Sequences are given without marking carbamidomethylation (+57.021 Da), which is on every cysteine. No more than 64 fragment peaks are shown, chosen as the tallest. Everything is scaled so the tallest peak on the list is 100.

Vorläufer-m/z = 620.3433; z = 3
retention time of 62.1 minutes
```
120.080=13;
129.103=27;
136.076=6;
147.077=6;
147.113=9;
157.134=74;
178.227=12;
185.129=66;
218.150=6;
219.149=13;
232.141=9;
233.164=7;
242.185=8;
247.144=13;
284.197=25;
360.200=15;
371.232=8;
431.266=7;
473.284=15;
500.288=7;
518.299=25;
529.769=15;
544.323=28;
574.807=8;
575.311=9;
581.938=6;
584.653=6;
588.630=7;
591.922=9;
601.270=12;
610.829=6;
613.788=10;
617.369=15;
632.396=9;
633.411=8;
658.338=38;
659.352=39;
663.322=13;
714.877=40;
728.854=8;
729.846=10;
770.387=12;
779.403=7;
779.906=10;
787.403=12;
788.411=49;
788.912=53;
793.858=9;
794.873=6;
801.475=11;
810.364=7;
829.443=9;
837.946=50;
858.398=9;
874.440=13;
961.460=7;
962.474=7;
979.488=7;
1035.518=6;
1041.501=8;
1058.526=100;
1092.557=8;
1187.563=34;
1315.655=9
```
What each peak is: 232.141: y2 +GR; 360.200: y3 +Q; 473.284: y4 +L; 544.323: y5 +A; 659.352: y6 +D; 787.403: y7 +Q; 874.440: y8 +S; 1058.526: y10 +PS; 529.769: y10^2+; 1187.563: y11 +E; 1315.655: y12 +K; 714.877: y13^2+ +I; 788.411: y14^2+ +F; 837.946: y15^2+ +V; 185.129: b2 +AL; 284.197: b3 +V; 431.266: b4 +F; 770.387: y7-NH3; 1041.501: y10-NH3; 779.403: y14-H2O^2+; 779.906: y14-NH3^2+; 157.134: a2; 219.149: int(VF-CO); 242.185: int(IK); 247.144: int(VF); 371.232: int(IKE); 518.299: int(FIKE); 120.080: Imm-F; 788.912: y14^2+ isotope
Proposed peptides:
#1 ALVFIKEPSSQDALQGR - 75%
#2 AIVFIKEPSSQDALQGR - 25%
I/L variants: identical fragment masses.

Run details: The digestion used trypsin. MS2 spectra: HCD, acquired on Orbitrap Fusion Lumos.